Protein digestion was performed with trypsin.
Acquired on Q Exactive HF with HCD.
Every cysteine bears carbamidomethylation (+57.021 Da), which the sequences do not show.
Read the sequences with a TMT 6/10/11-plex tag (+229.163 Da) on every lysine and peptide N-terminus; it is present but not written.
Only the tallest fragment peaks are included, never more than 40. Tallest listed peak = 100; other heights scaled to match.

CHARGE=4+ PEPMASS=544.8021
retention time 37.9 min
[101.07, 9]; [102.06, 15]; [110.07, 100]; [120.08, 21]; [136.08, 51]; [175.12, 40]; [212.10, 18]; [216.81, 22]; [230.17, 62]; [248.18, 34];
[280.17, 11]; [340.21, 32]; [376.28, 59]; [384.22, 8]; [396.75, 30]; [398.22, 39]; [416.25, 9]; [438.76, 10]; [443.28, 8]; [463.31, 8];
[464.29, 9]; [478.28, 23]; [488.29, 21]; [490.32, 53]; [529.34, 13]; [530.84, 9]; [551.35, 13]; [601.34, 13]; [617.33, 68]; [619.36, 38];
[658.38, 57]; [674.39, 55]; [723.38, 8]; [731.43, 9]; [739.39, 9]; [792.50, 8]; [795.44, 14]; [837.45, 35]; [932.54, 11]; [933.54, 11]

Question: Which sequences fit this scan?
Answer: {"ALHQLYYDPNIENK": 0.99}

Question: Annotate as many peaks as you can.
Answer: 101.07 [immonium Q]; 102.06 [immonium E]; 110.07 [immonium H]; 136.08 [immonium Y]; 212.10 [int(PN)]; 230.17 [tag ion]; 340.21 [b4++]; 376.28 [y1]; 396.75 [b5++]; 478.28 [b6++]; 490.32 [y2]; 551.35 [b3]; 617.33 [b8++]; 619.36 [y3]; 792.50 [b5]
Likely co-fragmented peptide: WIEHYGEVTIR [z=3] - 175.12 [y1]; 658.38 [b3]; 674.39 [y6]; 795.44 [b4]; 837.45 [y7]